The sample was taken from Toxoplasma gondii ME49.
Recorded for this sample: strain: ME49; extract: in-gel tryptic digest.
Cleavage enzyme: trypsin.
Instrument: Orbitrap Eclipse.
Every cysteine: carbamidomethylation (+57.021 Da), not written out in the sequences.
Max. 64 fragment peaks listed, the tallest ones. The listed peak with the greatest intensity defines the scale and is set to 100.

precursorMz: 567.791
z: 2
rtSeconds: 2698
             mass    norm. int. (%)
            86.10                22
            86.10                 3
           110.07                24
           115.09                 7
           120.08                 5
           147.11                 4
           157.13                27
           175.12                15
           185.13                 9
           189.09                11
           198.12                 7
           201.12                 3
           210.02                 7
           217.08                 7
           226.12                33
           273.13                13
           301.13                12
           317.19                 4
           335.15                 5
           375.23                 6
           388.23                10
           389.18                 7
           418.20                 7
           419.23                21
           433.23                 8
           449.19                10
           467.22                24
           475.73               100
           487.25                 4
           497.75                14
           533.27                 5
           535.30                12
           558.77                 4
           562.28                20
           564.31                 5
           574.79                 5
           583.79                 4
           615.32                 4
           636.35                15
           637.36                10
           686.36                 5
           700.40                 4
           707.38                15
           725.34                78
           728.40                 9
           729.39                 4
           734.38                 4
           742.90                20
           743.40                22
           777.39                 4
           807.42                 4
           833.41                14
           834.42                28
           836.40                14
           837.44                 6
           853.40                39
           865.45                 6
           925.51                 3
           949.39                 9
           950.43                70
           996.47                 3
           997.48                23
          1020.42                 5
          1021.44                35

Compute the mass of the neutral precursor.
1133.567 Da, i.e. (m/z − 1.00728) × 2.

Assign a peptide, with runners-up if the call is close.
ALPQYLNCR, high, 99%

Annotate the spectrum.
86.10 [imm. L/I], 157.13 [a2], 175.12 [y1], 185.13 [b2], 198.12 [internal PQ-CO], 226.12 [internal PQ], 335.15 [y2], 389.18 [internal PQY], 449.19 [y3], 467.22 [y7-NH3++], 475.73 [y7++], 562.28 [y4], 725.34 [y5], 853.40 [y6]
Probably mixed in: SELERLHEATFAAAR/3 at m/z 567.63, with 217.08 [b2], 317.19 [y3], 388.23 [y4], 535.30 [y5], 636.35 [y6], 707.38 [y7], 728.40 [b6], 865.45 [b7]